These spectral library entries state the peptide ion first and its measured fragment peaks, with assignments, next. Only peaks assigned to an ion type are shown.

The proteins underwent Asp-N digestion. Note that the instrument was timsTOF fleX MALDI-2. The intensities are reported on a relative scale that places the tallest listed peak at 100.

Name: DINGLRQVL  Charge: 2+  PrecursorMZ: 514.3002
201.124 53 a2
229.120 2 b2
270.190 2 internal-LR
327.214 13 internal-GLR
400.183 3 b4
441.258 16 internal-NGLR
498.304 9 y4-NH3
628.414 4 y5
651.358 5 b6-H2O
652.340 5 b6-NH3
669.368 17 b6
685.437 30 y6
769.430 13 a7
782.450 24 y7-NH3
797.421 3 b7
799.477 100 y7
Certainty: very strong

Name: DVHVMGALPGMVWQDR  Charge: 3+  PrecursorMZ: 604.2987
175.121 3 y1
286.122 19 internal-PGM
315.148 4 internal-WQ
334.157 27 b3-H2O
352.165 93 b3
385.192 7 internal-PGMV
401.182 10 y3-NH3
418.207 16 y3
451.232 30 b4
582.271 14 b5
639.293 23 b6
682.336 12 a7
703.350 38 y5
710.327 67 b7
795.420 5 a8
823.422 23 b8
834.392 28 y6
874.402 3 y7-NH3
891.412 100 y7
971.444 4 y8-NH3
988.464 60 y8
Certainty: very strong

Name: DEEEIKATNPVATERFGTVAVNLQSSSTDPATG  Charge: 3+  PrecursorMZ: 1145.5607
245.080 7 b2
327.163 13 y4-H2O
345.180 26 y4
374.121 10 b3
503.164 30 b4
598.236 6 b5-H2O
616.248 14 b5
798.361 5 b7-NH3
815.377 18 b7
822.348 17 y9
842.415 8 b15²⁺
898.414 10 b8-H2O
1012.464 9 b9-H2O
1030.463 18 b9
1177.528 14 y12
1298.653 5 b24-NH3²⁺
1970.963 10 b18-H2O
1988.961 12 b18
2088.026 38 b19
2159.069 35 b20
2240.113 11 b21-H2O
2258.139 51 b21
2372.176 33 b22
2485.260 32 b23
2585.323 7 a24
2613.320 30 b24
2700.346 11 b25
2770.385 7 b26-NH3
2787.378 14 b26
2975.426 10 b28
3072.455 14 b29-H2O
3090.486 100 b29
3258.584 15 b31
3342.605 7 b32-NH3
3359.642 17 b32
3434.658 27 p
Certainty: very strong

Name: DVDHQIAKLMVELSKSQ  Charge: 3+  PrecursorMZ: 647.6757
362.209 13 y3
439.200 27 a4
454.238 29 b8²⁺
467.192 90 b4
562.326 14 y5
577.233 15 b5-H2O
595.253 46 b5
674.353 19 y6-NH3
708.332 78 b6
779.366 100 b7
806.451 14 y14²⁺
907.471 47 b8
921.475 16 y8
1034.573 20 y9
Certainty: very strong